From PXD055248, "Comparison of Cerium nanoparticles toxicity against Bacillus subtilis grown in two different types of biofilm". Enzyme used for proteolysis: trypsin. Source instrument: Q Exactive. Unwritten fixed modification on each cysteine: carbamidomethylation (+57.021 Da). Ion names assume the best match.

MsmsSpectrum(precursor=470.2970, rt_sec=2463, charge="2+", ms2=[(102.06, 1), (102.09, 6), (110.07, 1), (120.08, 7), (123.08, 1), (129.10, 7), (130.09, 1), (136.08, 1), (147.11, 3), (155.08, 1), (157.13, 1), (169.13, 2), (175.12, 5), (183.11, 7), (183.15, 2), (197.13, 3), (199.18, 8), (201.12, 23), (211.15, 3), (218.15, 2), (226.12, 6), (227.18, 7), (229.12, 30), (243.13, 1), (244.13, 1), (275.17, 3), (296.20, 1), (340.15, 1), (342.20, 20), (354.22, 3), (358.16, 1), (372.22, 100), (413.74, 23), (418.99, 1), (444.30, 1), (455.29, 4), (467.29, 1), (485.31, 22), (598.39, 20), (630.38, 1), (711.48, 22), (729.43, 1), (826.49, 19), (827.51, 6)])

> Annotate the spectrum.
y(4) = 372.22, b(2) = 229.12, a(2) = 201.12, y(8)²⁺ = 413.74, y(5) = 485.31, y(7) = 711.48, y(6) = 598.39, b(3) = 342.20, y(8) = 826.49, internal IL-CO = 199.18, internal IL = 227.18, y(1)-H2O = 129.10, internal PGA = 226.12, b(4) = 455.29, y(3) = 275.17, internal IP = 211.15, y(1) = 147.11, y(2) = 218.15, internal IP-CO = 183.15, y(1)-NH3 = 130.09, internal PG = 155.08

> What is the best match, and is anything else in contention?
IDILIPGAK, 99%

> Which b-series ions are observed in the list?
b2, b3 and b4.

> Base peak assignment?
m/z 372.22 is due to y(4), that is, the last 4 residues (PGAK), charge 1+.

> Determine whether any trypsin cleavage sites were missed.
No.

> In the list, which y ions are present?
y1, y2, y3, y4, y5, y6, y7 and y8.